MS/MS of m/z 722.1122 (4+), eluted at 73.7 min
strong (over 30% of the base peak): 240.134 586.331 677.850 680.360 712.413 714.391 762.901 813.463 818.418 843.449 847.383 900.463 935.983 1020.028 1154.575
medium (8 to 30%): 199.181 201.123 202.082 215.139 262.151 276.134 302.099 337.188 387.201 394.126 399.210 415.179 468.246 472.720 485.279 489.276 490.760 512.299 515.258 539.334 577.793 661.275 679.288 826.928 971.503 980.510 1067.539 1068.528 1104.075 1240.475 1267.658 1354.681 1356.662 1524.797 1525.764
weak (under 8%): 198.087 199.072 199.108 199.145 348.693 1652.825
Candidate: LADDYTPAPAAFQGLSLSSHMSLLHSR
Conf.: 99%
Modified residues: none
Molecular formula: C127H197N35O40S
Error: +0.7 ppm
Share of listed intensity explained: 76%
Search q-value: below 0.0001
Measured neutral mass: 2884.420 Da
Order not fixed by the main ion series: L1-D4, Y5-T6, P7-A8, G14-L15, S22-L23, S26-R27
Interpreted peaks: {"199.108": "TP internal", "201.123": "LS internal", "240.134": "APA internal", "262.151": "y(2)", "276.134": "FQ internal", "302.099": "ADD internal", "337.188": "PAPA internal", "387.201": "PAAF internal", "394.126": "DDY internal", "399.210": "y(3)", "415.179": "b(4)", "490.760": "y(8) 2+", "512.299": "y(4)", "515.258": "PAAFQ internal", "577.793": "y(10) 2+", "661.275": "b(6)-H2O", "677.850": "y(12) 2+", "679.288": "b(6)", "680.360": "y(19) 3+", "712.413": "y(6)", "762.901": "y(14) 2+", "818.418": "y(15)-NH3 2+", "826.928": "y(15) 2+", "843.449": "y(7)", "847.383": "b(8)", "900.463": "y(16) 2+", "935.983": "y(17) 2+", "971.503": "y(18) 2+", "980.510": "y(8)", "1020.028": "y(19) 2+", "1067.539": "y(9)", "1104.075": "y(21) 2+", "1154.575": "y(10)", "1267.658": "y(11)", "1354.681": "y(12)", "1524.797": "y(14)"}

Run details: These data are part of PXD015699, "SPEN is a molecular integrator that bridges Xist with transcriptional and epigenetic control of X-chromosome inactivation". The biological source of the sample is Mus musculus. The sample: material: nuclear extract; extract: GFP-trap immunoprecipitate. Proteins were subjected to digestion with trypsin. Spectra were acquired by HCD fragmentation; the instrument was Q Exactive HF-X.